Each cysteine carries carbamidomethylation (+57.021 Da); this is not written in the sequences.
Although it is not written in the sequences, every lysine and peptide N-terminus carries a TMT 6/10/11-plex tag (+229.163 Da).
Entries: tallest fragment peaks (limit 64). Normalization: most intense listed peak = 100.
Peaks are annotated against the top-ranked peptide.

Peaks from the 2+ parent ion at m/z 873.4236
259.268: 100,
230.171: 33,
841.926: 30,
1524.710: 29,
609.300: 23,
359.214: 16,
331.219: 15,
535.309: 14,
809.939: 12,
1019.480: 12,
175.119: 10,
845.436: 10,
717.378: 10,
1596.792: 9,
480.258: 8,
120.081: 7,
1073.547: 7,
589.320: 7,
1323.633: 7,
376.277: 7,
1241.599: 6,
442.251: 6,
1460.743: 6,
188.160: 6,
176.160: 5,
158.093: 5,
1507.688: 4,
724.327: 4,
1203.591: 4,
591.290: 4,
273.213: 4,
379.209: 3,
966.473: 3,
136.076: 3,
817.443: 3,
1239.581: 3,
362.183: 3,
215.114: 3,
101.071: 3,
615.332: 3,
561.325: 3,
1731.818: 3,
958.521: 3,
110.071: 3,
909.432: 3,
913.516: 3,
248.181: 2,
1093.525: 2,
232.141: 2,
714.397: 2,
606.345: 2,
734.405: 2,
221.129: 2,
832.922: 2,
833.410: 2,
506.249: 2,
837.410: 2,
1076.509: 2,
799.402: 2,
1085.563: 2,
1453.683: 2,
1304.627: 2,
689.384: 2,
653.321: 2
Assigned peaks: 175.119 (y_1 +R), 232.141 (y_2 +G), 379.209 (y_3 +F), 480.258 (y_4 +T), 609.300 (y_5 +E), 724.327 (y_6 +D), 837.410 (y_7 +I), 1093.525 (y_9 +QQ), 359.214 (b_1 +E), 506.249 (b_2 +M[+15.9949]), 653.321 (b_3 +F), 909.432 (b_5 +QQ), 158.093 (y_1-NH3), 215.114 (y_2-NH3), 362.183 (y_3-NH3), 591.290 (y_5-H2O), 1076.509 (y_9-NH3), 1323.633 (y_11-CH4SO), 442.251 (b_2-CH4SO), 589.320 (b_3-CH4SO), 717.378 (b_4-CH4SO), 845.436 (b_5-CH4SO), 958.521 (b_6-CH4SO), 1073.547 (b_7-CH4SO), 331.219 (a_1), 101.071 (imm Q), 120.081 (imm F), 230.171 (cleaved tag)
Best candidate: EM[+15.9949]FQQIDETFGR, near certain
PTMs: oxidation on M2; Elemental formula: C73[13C]4H117N18[15N]O25S; Mass error: +1.9 ppm; Cleavages seen: 10 of 11; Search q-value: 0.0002; Protein: Enoyl-[acyl-carrier-protein] reductase [NADPH] FabL (fabL, P71079); Residues: 71-82; Organism: Bacillus subtilis; Precursor neutral mass: 1744.833 Da; Residues the ladder does not order: none

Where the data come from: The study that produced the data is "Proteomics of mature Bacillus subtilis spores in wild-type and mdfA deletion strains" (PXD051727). Sample source (organism): Bacillus subtilis PY79. Proteins were cut into peptides with trypsin. Source instrument: Orbitrap Fusion.